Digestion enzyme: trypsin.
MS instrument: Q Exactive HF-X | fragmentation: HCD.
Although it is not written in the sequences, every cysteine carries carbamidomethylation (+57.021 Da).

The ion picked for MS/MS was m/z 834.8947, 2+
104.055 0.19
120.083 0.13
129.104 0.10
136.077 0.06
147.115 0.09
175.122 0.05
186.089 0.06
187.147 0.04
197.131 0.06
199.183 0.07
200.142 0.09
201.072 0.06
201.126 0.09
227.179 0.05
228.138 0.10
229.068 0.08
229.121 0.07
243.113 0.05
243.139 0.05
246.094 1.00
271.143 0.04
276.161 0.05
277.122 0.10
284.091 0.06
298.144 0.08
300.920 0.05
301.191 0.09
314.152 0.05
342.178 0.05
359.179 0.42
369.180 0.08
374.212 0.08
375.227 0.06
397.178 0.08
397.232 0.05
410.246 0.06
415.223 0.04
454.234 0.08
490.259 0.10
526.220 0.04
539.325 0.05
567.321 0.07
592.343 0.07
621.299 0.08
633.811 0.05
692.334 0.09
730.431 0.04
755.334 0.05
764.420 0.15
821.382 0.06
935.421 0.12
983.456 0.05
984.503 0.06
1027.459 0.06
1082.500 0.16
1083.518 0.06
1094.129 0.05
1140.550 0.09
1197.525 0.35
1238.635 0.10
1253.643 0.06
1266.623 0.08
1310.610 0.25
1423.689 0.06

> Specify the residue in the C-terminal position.
That is lysine (K).

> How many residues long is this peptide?
Residues: 14.

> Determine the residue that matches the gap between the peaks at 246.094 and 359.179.
Gap: 113.085 | Match: leucine or isoleucine (L/I) | Residue mass: 113.084

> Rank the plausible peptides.
MNILDFNEAMDVEK
Certainty: very strong, 99%

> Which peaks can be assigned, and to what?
{"147.12": "y1", "276.16": "y2", "375.23": "y3", "490.26": "y4", "621.30": "y5", "692.33": "y6", "821.38": "y7", "935.42": "y8", "1082.50": "y9", "1197.53": "y10", "1310.61": "y11", "1423.69": "y12", "246.09": "b2", "359.18": "b3", "129.10": "y1-H2O", "229.07": "b2-NH3", "199.18": "IL-CO internal", "200.14": "NI-CO internal", "201.13": "LD-CO internal", "227.18": "IL internal", "228.14": "NI internal", "229.12": "LD internal", "104.06": "imm(M)", "120.08": "imm(F)"}

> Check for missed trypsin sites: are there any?
Zero.

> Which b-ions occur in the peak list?
b2 and b3.